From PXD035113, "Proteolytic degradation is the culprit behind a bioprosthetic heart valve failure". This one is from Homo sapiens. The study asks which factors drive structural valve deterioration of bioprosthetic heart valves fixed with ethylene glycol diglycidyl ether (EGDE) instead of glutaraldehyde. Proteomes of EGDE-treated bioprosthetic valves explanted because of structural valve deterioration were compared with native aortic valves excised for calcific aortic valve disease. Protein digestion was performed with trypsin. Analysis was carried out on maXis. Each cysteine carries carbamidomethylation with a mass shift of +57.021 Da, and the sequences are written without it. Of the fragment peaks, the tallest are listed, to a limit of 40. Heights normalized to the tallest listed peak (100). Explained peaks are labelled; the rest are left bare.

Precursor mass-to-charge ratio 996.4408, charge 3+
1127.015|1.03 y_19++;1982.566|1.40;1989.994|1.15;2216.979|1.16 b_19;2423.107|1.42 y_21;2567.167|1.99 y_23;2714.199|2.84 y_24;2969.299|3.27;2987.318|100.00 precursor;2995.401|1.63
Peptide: LCM[Oxidation]GSGLNLCEPNNKEGYYGYTGAFR
Confidence in the match: 0.60
Other possibilities: nothing close
Neutral mass: 2986.301 Da